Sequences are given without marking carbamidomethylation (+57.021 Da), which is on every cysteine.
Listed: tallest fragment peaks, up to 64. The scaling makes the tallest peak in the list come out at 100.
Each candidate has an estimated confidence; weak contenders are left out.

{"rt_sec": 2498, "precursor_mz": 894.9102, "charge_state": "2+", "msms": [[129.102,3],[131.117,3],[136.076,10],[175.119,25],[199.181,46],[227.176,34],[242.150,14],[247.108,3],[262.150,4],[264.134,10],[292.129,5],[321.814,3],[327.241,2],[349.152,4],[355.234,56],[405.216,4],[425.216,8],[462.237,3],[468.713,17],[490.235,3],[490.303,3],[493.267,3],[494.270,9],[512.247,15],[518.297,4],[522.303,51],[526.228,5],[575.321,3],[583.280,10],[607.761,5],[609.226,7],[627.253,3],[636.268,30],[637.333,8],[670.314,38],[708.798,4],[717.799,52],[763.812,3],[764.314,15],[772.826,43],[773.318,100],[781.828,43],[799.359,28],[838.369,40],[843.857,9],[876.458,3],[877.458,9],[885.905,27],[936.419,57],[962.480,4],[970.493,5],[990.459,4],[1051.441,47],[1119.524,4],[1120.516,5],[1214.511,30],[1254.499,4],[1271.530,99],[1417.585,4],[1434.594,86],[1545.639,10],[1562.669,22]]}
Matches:
- LLQYGYDHESASYSR (0.99)
Mods: none
Cleavages seen: 14 of 14
Order taken from the database: none
Identified fragments: {"136.076": "Y immonium", "175.119": "y1", "199.181": "a2", "227.176": "b2", "242.150": "LQ internal", "262.150": "y2", "264.134": "QY-CO internal", "292.129": "QY internal", "327.241": "a3", "349.152": "QYG internal", "355.234": "b3", "405.216": "LQY internal", "425.216": "y3", "462.237": "LQYG internal", "468.713": "y8^2+", "490.303": "a4", "512.247": "y4", "518.297": "b4", "526.228": "y9^2+", "575.321": "b5", "583.280": "y5", "607.761": "y10^2+", "636.268": "y11^2+", "670.314": "y6", "708.798": "y12-H2O^2+", "717.799": "y12^2+", "772.826": "y13-H2O^2+", "773.318": "y13-NH3^2+", "781.828": "y13^2+", "799.359": "y7", "838.369": "y14^2+", "885.905": "prec-H2O^2+", "936.419": "y8", "962.480": "a8", "990.459": "b8", "1051.441": "y9", "1119.524": "b9", "1214.511": "y10", "1254.499": "y11-NH3", "1271.530": "y11", "1417.585": "y12-NH3", "1434.594": "y12", "1545.639": "y13-NH3", "1562.669": "y13"}

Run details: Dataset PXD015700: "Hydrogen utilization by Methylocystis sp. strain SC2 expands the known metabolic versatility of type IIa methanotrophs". Sample organism: Methylocystis hydrogenophila. Sample conditions: strain: SC2; material: cells. The proteins had been digested by trypsin. These spectra were measured on Q Exactive.